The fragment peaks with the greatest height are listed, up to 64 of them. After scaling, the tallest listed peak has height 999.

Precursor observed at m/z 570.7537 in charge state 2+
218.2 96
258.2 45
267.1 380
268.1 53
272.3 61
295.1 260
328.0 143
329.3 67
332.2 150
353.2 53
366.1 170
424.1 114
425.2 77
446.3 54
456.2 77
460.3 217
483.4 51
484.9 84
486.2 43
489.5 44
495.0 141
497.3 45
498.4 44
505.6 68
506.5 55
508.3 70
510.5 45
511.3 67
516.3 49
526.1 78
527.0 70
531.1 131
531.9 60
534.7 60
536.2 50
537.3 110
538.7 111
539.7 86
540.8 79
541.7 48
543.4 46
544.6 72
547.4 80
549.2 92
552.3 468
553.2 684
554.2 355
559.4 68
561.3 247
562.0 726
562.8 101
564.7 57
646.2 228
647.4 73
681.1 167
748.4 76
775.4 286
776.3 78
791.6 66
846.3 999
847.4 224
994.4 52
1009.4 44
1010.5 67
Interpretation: MYAEN(deam)AQNAK [confident, 98%]
Modifications: deamidation on N5; Elemental formula: C47H73N13O18S; Theoretical neutral mass: 1139.4917 Da; Neutral mass: 1139.493 Da; Order not fixed by the main ion series: none
Peak identities:
218.2 96 y(2)
258.2 45 n/a
267.1 380 a(2)
268.1 53 n/a
272.3 61 n/a
295.1 260 b(2)
328.0 143 n/a
329.3 67 n/a
332.2 150 y(3)
353.2 53 n/a
366.1 170 b(3)
424.1 114 y(8)++
425.2 77 n/a
446.3 54 n/a
456.2 77 n/a
460.3 217 y(4)
483.4 51 n/a
484.9 84 n/a
486.2 43 n/a
489.5 44 n/a
495.0 141 b(4)
497.3 45 n/a
498.4 44 n/a
505.6 68 n/a
506.5 55 n/a
508.3 70 n/a
510.5 45 n/a
511.3 67 n/a
516.3 49 n/a
526.1 78 n/a
527.0 70 n/a
531.1 131 y(5)
531.9 60 n/a
534.7 60 n/a
536.2 50 n/a
537.3 110 n/a
538.7 111 n/a
539.7 86 n/a
540.8 79 n/a
541.7 48 n/a
543.4 46 n/a
544.6 72 n/a
547.4 80 n/a
549.2 92 n/a
552.3 468 n/a
553.2 684 n/a
554.2 355 n/a
559.4 68 n/a
561.3 247 n/a
562.0 726 p-H2O++
562.8 101 n/a
564.7 57 n/a
646.2 228 y(6)
647.4 73 y(6) 13C
681.1 167 b(6)
748.4 76 n/a
775.4 286 y(7)
776.3 78 y(7) 13C
791.6 66 n/a
846.3 999 y(8)
847.4 224 y(8) 13C
994.4 52 b(9)
1009.4 44 y(9)
1010.5 67 n/a

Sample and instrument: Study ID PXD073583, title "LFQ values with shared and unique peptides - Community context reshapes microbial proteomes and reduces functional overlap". Cell pellets sonicated, proteins separated by SDS-PAGE with in-gel digestion, or S-Trap plus basic pH reversed-phase fractionation for pairwise pellets; supernatants enriched with StrataClean beads then gel. C18 nanoLC, CID data-dependent MS/MS on LTQ Orbitrap, Velos Pro or Elite. Conditions of this sample: medium: YCFA medium. Proteins were proteolysed with trypsin. Spectra were acquired by CID fragmentation. Expect fragment mass errors of up to 0.5 m/z.